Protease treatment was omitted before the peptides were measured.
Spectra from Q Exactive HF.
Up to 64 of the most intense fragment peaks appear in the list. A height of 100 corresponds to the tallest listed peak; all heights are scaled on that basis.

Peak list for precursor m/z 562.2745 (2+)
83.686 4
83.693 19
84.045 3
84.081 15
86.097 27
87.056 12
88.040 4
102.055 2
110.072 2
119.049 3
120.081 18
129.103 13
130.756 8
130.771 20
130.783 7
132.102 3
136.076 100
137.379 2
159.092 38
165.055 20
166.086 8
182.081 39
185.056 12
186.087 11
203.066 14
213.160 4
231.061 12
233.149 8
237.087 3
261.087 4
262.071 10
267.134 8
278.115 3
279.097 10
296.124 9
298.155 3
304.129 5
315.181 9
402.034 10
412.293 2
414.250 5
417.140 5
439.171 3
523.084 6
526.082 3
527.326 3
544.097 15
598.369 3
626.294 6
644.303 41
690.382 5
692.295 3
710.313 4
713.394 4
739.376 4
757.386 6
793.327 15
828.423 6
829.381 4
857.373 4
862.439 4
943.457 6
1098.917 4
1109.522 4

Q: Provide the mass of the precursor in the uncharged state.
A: 1122.534 Da [(m/z − 1.00728) × 2].

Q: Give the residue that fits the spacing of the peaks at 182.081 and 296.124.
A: The separation is 114.043, consistent with asparagine (N) at residue mass 114.043.

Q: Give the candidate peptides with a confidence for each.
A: DDWKVIANY (high)

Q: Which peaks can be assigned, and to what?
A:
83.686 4 ?
83.693 19 ?
84.045 3 ?
84.081 15 imm. K-NH3
86.097 27 imm. L/I
87.056 12 imm. N
88.040 4 a1
102.055 2 ?
110.072 2 ?
119.049 3 ?
120.081 18 ?
129.103 13 ?
130.756 8 ?
130.771 20 ?
130.783 7 ?
132.102 3 ?
136.076 100 imm. Y
137.379 2 ?
159.092 38 imm. W
165.055 20 ?
166.086 8 ?
182.081 39 y1
185.056 12 ?
186.087 11 int(AN)
203.066 14 a2
213.160 4 int(VI)
231.061 12 b2
233.149 8 ?
237.087 3 ?
261.087 4 ?
262.071 10 ?
267.134 8 ?
278.115 3 y2-H2O
279.097 10 y2-NH3
296.124 9 y2
298.155 3 ?
304.129 5 ?
315.181 9 int(WK)
402.034 10 ?
412.293 2 int(KVIA)
414.250 5 int(WKV)
417.140 5 b3
439.171 3 ?
523.084 6 ?
526.082 3 ?
527.326 3 ?
544.097 15 ?
598.369 3 ?
626.294 6 b5-H2O
644.303 41 b5
690.382 5 y6-NH3
692.295 3 ?
710.313 4 ?
713.394 4 ?
739.376 4 b6-H2O
757.386 6 b6
793.327 15 ?
828.423 6 b7
829.381 4 ?
857.373 4 ?
862.439 4 ?
943.457 6 ?
1098.917 4 ?
1109.522 4 ?

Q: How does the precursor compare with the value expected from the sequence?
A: Theoretical m/z 562.2746; mass error -0.1 ppm.